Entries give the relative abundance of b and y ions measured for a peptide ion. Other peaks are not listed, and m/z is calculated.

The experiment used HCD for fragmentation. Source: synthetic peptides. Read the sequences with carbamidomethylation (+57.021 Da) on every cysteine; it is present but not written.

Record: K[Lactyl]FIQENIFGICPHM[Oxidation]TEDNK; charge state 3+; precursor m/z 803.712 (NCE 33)
1092.572|23.3 (b_8)
987.420|55.7 (y_8)
832.420|9.5 (b_6)
753.308|18.6 (y_6)
606.273|12.2 (y_5)
505.225|12.3 (y_4)
461.276|61.4 (b_3)
445.687|15.9 (y_7(2+))
348.192|100.0 (b_2)
261.156|46.5 (y_2)
147.113|32.2 (y_1)

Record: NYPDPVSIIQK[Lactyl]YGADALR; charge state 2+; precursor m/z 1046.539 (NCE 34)
1602.885|33.3 (y_14)
1406.764|74.4 (y_12)
1319.732|27.5 (y_11)
1206.648|96.4 (y_10)
1093.564|67.5 (y_9)
965.505|61.4 (y_8)
765.389|71.8 (y_7)
602.326|62.3 (y_6)
545.304|9.4 (y_5)
474.267|17.6 (y_4)
375.166|15.5 (b_3)
359.240|70.7 (y_3)
288.203|22.3 (y_2)
278.114|37.3 (b_2)
175.119|100.0 (y_1)

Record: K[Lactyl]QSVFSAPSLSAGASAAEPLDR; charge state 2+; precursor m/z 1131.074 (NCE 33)
1932.966|5.4 (y_20)
1845.934|4.5 (y_19)
1746.866|22.1 (y_18)
1599.797|26.2 (y_17)
1512.765|20.9 (y_16)
1441.728|100.0 (y_15)
1344.675|6.6 (y_14)
1144.559|16.9 (y_12)
1057.527|10.5 (y_11)
986.505|15.9 (b_20(2+))
986.490|15.9 (y_10)
929.469|4.5 (y_9)
858.432|10.8 (y_8)
771.400|4.5 (y_7)
721.368|2.4 (y_15(2+))
700.362|4.1 (y_6)
629.325|5.9 (y_5)
515.282|4.7 (b_4)
500.283|35.3 (y_4)
416.214|29.3 (b_3)
329.182|40.9 (b_2)
175.119|22.1 (y_1)

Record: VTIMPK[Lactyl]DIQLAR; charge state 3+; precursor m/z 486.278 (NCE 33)
1143.619|5.4 (y_9)
1012.579|43.9 (y_8)
915.526|22.4 (y_7)
857.444|7.6 (b_7)
715.410|70.5 (y_6)
600.383|44.9 (y_5)
572.313|4.8 (y_9(2+))
506.793|67.9 (y_8(2+))
487.299|100.0 (y_4)
458.267|2.5 (y_7(2+))
445.248|11.7 (b_4)
429.225|7.7 (b_7(2+))
359.240|50.6 (y_3)
314.207|23.9 (b_3)
300.695|2.2 (y_5(2+))
246.156|22.5 (y_2)
201.123|40.9 (b_2)
175.119|40.9 (y_1)

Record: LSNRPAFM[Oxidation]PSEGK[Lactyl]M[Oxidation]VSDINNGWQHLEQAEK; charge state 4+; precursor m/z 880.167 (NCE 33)
1867.893|2.9 (y_16)
1768.825|11.9 (y_15)
1566.766|8.3 (y_13)
1503.726|7.6 (b_13)
1453.682|18.7 (y_12)
1339.639|13.6 (y_11)
1303.610|12.0 (b_12)
1293.100|10.7 (y_22(2+))
1246.589|17.7 (b_11)
1244.574|3.6 (y_21(2+))
1225.596|18.5 (y_10)
1201.058|5.0 (y_20(2+))
1168.575|9.9 (y_9)
1136.537|14.5 (y_19(2+))
1117.546|9.3 (b_10)
1108.026|3.7 (y_18(2+))
1007.968|22.5 (y_17(2+))
982.495|18.1 (y_8)
934.450|64.5 (y_16(2+))
933.461|100.0 (b_8)
884.916|44.0 (y_15(2+))
862.403|6.4 (y_22(3+))
854.437|43.6 (y_7)
841.400|10.4 (y_14(2+))
825.884|5.0 (b_14(2+))
786.426|55.3 (b_7)
783.887|11.8 (y_13(2+))
752.367|13.1 (b_13(2+))
727.345|11.8 (y_12(2+))
717.378|24.5 (y_6)
670.323|6.8 (y_11(2+))
652.309|2.2 (b_12(2+))
651.301|4.1 (b_17(3+))
639.357|15.7 (b_6)
623.798|2.3 (b_11(2+))
613.302|8.3 (y_10(2+))
604.294|27.8 (y_5)
584.791|2.6 (y_9(2+))
559.277|3.8 (b_10(2+))
475.251|14.3 (y_4)
471.267|24.7 (b_4)
467.234|46.6 (b_8(2+))
427.722|4.1 (y_7(2+))
393.716|14.3 (b_7(2+))
347.193|18.4 (y_3)
315.166|2.6 (b_3)
276.155|11.5 (y_2)
201.123|12.2 (b_2)
147.113|23.6 (y_1)

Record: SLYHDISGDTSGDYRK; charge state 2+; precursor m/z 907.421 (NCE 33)
1613.719|5.6 (y_14)
1450.656|20.8 (y_13)
1348.565|16.3 (b_13)
1313.597|99.8 (y_12)
1198.570|63.5 (y_11)
1085.486|85.7 (y_10)
998.454|36.6 (y_9)
988.437|9.0 (b_9)
941.432|9.2 (y_8)
834.368|4.8 (b_15(2+))
826.405|44.4 (y_7)
816.389|5.4 (b_7)
807.363|24.5 (y_14(2+))
729.357|21.3 (b_6)
725.831|56.3 (y_13(2+))
725.358|6.7 (y_6)
638.326|3.8 (y_5)
617.273|13.4 (b_12(2+))
616.273|75.7 (b_5)
501.246|29.0 (b_4)
466.277|100.0 (y_3)
303.214|5.0 (y_2)
201.123|23.0 (b_2)
147.113|14.7 (y_1)

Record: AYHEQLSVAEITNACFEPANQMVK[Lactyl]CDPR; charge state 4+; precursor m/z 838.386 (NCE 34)
1342.664|4.8 (b_12)
1261.577|3.4 (y_21(2+))
1128.532|22.1 (b_10)
1039.479|5.0 (y_26(3+))
999.489|12.6 (b_9)
928.452|14.3 (b_8)
829.384|17.8 (b_7)
758.848|3.6 (y_12(2+))
742.352|13.0 (b_6)
671.836|4.3 (b_12(2+))
629.268|4.3 (b_5)
501.209|6.0 (b_4)
372.167|4.6 (b_3)
272.172|100.0 (y_2)
175.119|39.7 (y_1)

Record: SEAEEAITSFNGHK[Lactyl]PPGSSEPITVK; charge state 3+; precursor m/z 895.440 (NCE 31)
1853.939|0.7 (y_17)
1767.818|5.1 (b_16)
1619.839|3.7 (y_15)
1573.713|1.5 (b_14)
1448.774|0.6 (y_13)
1311.715|10.5 (y_12)
1234.619|10.1 (y_23(2+))
1199.100|11.5 (y_22(2+))
1169.545|2.4 (b_22(2+))
1134.579|21.7 (y_21(2+))
1113.003|0.5 (b_21(2+))
1111.599|100.0 (y_11)
1070.058|26.6 (y_20(2+))
1034.539|22.1 (y_19(2+))
1014.547|20.3 (y_10)
977.997|24.9 (y_18(2+))
927.473|22.5 (y_17(2+))
918.405|0.8 (b_9)
917.494|4.2 (y_9)
912.924|4.3 (b_17(2+))
883.957|23.3 (y_16(2+))
860.472|0.8 (y_8)
831.373|1.5 (b_8)
810.423|18.0 (y_15(2+))
787.360|5.2 (b_14(2+))
773.440|1.5 (y_7)
730.325|6.5 (b_7)
686.408|4.6 (y_6)
617.241|38.7 (b_6)
557.366|24.0 (y_5)
556.303|13.9 (y_11(2+))
546.204|5.5 (b_5)
507.777|1.0 (y_10(2+))
417.162|20.2 (b_4)
347.229|22.5 (y_3)
288.119|56.4 (b_3)
246.181|11.2 (y_2)
217.082|82.6 (b_2)
147.113|28.4 (y_1)